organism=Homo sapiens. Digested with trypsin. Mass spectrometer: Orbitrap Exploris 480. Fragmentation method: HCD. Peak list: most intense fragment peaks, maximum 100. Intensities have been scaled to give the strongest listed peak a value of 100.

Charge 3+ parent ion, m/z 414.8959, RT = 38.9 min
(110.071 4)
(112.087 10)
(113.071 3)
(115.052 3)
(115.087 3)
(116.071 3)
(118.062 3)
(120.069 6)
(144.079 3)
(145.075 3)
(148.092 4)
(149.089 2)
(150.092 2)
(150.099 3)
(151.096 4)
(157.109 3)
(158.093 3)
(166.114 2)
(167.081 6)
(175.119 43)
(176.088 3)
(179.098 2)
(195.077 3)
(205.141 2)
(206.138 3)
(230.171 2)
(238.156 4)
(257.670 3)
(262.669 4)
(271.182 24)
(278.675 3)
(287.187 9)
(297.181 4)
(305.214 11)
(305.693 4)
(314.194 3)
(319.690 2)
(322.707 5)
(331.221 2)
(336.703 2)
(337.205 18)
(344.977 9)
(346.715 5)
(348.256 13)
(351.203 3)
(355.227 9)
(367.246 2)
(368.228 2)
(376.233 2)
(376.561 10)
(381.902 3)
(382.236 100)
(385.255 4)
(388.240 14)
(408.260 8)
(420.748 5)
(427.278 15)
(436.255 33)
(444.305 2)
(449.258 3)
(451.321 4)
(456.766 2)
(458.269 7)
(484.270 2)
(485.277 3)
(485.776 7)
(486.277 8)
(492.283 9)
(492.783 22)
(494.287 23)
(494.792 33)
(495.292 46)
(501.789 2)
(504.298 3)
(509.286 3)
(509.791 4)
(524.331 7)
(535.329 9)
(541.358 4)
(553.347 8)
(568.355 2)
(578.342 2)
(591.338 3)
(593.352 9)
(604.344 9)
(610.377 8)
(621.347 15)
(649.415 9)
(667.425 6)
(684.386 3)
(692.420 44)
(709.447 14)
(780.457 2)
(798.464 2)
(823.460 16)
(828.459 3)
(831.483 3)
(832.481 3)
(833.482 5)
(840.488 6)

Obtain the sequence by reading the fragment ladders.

Precursor m/z 414.8959, charge 3+, neutral mass 1241.666 Da.

y fragments, read from the C-terminus, starting with one water and one proton (19.018):
y1 175.119: +156.101 = R
y2 331.221: +156.102 = R
y3 444.305: +113.084 = L/I
y4 541.358: +97.053 = P
Taking the last y ion from MH+ leaves 701.32 = an unresolved gap

b series, read from the N-terminus, beginning at a proton (1.007):
b1 436.255: +435.248 = M with the terminal +304.21
b2 535.329: +99.074 = V

From b 535.329, y 541.358 and the neutral mass: 166.99 = S(+79.97)

Peptide matched to the spectrum: (tmtpro)-MVS(ph)PLRR, computed mass 1241.664 Da. The masses do not tell L from I, so that choice is not read from the ladders.

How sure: 0.99
Fragment matches: 112.087 = imm R-NH3; 157.109 = y1-H2O; 158.093 = y1-NH3; 166.114 = y2²⁺; 175.119 = y1; 262.669 = y4-NH3²⁺; 271.182 = y4²⁺; 305.214 = whole tag; 305.693 = y5-H3PO4²⁺; 314.194 = y2-NH3; 331.221 = y2; 355.227 = y6-H3PO4²⁺; 367.246 = internal-PLR; 382.236 = prec-H3PO4³⁺; 408.260 = a1; 427.278 = y3-NH3; 436.255 = b1; 444.305 = y3; 524.331 = y4-NH3; 535.329 = b2; 541.358 = y4; 604.344 = b3-H3PO4; 610.377 = y5-H3PO4; 709.447 = y6-H3PO4